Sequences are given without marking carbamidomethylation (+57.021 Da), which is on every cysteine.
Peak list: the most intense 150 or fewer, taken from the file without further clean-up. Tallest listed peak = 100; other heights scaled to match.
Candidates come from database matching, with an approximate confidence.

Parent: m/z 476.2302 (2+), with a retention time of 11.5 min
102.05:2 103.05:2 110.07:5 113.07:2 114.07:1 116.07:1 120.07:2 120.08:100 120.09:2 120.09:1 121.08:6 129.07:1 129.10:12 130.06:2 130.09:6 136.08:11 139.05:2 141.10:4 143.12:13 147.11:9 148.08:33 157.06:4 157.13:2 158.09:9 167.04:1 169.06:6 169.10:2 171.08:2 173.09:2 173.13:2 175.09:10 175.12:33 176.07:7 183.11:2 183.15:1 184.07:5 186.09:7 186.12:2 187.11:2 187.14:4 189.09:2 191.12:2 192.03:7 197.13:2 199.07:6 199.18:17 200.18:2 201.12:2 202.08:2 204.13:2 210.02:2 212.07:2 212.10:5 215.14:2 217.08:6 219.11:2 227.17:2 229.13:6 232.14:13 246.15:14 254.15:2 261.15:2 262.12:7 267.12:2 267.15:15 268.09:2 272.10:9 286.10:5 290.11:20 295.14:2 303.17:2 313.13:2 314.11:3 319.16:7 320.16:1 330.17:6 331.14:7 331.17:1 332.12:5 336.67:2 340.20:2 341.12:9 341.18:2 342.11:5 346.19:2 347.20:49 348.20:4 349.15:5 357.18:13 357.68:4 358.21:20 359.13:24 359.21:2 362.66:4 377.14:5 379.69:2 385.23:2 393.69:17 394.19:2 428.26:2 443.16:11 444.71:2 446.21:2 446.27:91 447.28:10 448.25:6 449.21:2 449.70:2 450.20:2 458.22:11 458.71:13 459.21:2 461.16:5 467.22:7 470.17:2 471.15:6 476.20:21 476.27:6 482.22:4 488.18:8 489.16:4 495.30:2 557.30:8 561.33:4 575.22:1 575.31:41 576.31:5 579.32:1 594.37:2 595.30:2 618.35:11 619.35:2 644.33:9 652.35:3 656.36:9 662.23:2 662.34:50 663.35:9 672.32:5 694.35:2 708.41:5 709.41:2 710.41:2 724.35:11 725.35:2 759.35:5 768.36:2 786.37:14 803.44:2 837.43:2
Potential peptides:
1) [+27.9949]-FNSEVTAR (prob. 90%)
Formula: C40H62N12O15 | Theoretical neutral mass: 950.4458 Da | Mass error: +0.1 ppm | Intensity explained: 55% | Bonds covered: 7 of 7 | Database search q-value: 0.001 | From protein: Myosin-2 heavy chain (mhcA, P08799) | Residues: 1075-1082 | Residues whose order the peaks leave open: none
Identified fragments: 120.08 immonium F, 446.27 y4, 662.34 y6, 347.20 y3, 575.31 y5, 148.08 a1, 175.12 y1, 359.13 b3-18, 290.11 b2, 246.15 y2, 447.28 y4 isotope, 272.10 b2-18, 663.35 y6 isotope, 158.09 y1-17, 644.33 y6-18, 557.30 y5-18, 488.18 b4-18, 262.12 a2, 176.07 b1, 467.22 prec-18^2+, 229.13 y2-17, 217.08 int(SE), 330.17 y3-17, 121.08 immonium F isotope, 199.07 int(SE-18), 576.31 y5 isotope, 377.14 b3, 184.07 int(NS-18), 349.15 a3, 759.35 y7-17, 489.16 b4-17, 348.20 y3 isotope, 102.05 immonium E, 173.09 int(TA), 183.11 int(VT-18), 173.13 int(VT-28), 189.09 int(SE-28), 201.12 int(VT), 428.26 y4-18, 202.08 int(NS), 379.69 y7-18^2+, 331.17 y3-17 isotope

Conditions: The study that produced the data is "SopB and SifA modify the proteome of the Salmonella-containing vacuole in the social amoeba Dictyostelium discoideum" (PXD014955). Species listed for the study: Dictyostelium discoideum and Salmonella enterica subsp. enterica serovar Typhimurium str. 14028S. Conditions of this sample: fraction: gel slice 2. Digested with trypsin. Spectra were acquired by HCD fragmentation; the instrument was Q Exactive.